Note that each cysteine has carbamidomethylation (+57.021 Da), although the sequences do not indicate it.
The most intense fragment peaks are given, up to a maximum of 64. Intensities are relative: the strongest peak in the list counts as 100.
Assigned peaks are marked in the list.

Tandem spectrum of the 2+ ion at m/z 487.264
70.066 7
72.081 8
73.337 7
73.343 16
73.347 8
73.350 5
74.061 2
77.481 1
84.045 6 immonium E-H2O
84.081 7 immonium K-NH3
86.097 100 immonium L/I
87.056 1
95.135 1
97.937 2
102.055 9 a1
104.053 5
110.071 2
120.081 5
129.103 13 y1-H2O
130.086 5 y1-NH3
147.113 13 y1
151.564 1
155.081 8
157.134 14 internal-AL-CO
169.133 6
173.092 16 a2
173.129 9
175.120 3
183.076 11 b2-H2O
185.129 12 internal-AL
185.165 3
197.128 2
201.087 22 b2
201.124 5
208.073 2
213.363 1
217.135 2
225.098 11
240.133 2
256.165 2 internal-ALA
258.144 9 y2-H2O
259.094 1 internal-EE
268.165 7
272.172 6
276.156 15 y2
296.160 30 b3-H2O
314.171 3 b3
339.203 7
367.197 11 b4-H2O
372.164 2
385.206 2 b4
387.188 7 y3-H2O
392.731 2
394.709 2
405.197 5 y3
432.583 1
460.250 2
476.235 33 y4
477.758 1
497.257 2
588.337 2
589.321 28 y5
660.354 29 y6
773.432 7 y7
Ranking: {"EALAIAEEK": "very strong, 99%"}
Formula: C42H72N10O16; Matched intensity: 72%; Cleavages seen: 7 of 8; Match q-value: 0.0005; Precursor neutral mass: 972.513 Da

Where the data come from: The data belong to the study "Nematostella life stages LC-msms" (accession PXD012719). organism=Nematostella vectensis. The proteins had been digested by trypsin. Measured on Q Exactive. Fragment peaks have been charge-reduced to 1+ wherever their charge could be determined.